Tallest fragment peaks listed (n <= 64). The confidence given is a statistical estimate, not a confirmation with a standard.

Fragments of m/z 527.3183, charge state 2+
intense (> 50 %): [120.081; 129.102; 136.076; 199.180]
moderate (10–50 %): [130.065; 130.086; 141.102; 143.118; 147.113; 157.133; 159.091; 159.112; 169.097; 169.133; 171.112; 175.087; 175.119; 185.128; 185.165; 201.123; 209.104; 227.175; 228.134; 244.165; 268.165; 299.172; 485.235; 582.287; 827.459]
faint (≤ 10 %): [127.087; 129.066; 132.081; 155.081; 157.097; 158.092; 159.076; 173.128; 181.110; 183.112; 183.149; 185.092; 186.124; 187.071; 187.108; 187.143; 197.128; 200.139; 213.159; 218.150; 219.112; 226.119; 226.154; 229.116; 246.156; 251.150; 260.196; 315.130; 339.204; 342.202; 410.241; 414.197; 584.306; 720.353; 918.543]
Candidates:
- LLDAAGVAVPK | 90%
Theoretical neutral mass: 1052.6230 Da
Precursor error: -0.9 ppm
Explained intensity: 36%
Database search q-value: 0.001
Order taken from the database: A4-V9
Ions assigned:
  147.113 y1
  244.165 y2
  827.459 y9
  227.175 b2
  342.202 b3
  129.102 y1-H2O
  130.086 y1-NH3
  226.154 y2-H2O
  199.180 a2
  228.134 internal-AGV
  268.165 internal-AVP
  299.172 internal-AAGV
  315.130 internal-DAAG

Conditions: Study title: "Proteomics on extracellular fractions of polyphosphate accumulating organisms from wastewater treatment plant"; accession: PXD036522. Sample details: organism: polyphosphate accumulating organism enrichment (Ca. Accumulibacter, Dechloromonas); material: extracellular polymeric substances of enrichment biomass; treatment: 13C-acetate labelling; medium: mineral medium with acetate and yeast extract; setting: anaerobic-aerobic sequencing batch reactor, end of aerobic phase; extract: alkaline EPS extraction (0.1 M NaOH, 80 °C). Protease: trypsin. The mass spectrometer used was Q Exactive, with HCD as the fragmentation method.